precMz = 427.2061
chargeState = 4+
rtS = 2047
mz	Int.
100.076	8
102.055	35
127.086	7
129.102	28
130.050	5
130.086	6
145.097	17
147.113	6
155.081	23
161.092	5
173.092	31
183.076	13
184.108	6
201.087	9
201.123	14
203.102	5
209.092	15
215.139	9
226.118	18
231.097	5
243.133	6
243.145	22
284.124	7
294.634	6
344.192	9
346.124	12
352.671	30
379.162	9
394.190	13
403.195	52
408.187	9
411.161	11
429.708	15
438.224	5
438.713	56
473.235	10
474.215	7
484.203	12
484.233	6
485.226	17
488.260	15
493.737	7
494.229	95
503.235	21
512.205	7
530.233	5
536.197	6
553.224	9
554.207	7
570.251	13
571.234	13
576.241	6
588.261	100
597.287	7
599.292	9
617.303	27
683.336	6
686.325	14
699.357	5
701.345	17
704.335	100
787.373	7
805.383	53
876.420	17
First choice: NKTEDLEATSEH(cam)FK, 70%
Observed mass: 1704.795 Da
Fragment assignments: immonium E (102.055) | y1-H2O (129.102) | y1-NH3 (130.086) | internal AT-CO (145.097) | y1 (147.113) | internal AT-H2O (155.081) | internal AT (173.092) | internal EA-H2O (183.076) | internal EA (201.087) | internal TE-CO (203.102) | internal LE-CO (215.139) | b2-NH3 (226.118) | internal TE (231.097) | internal LE (243.133) | b2 (243.145) | b5++ (294.634) | b3 (344.192) | internal TED (346.124) | y5++ (352.671) | y6-H2O++ (394.190) | y6++ (403.195) | internal SEH(cam) (411.161) | y7-H2O++ (429.708) | y7++ (438.713) | b4 (473.235) | internal KTED (474.215) | y3 (488.260) | y8-H2O++ (494.229) | y8++ (503.235) | internal TSEH(cam) (512.205) | b5-H2O (570.251) | b5-NH3 (571.234) | b5 (588.261) | y4-H2O (599.292) | y4 (617.303) | b6-H2O (683.336) | y5-H2O (686.325) | b6 (701.345) | y5 (704.335) | y6-H2O (787.373) | y6 (805.383) | y7 (876.420)

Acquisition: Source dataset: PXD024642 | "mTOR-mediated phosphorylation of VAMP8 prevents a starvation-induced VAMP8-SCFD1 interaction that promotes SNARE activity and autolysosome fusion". Sample species: Homo sapiens. The protease used was trypsin. These are HCD spectra acquired on LTQ Orbitrap.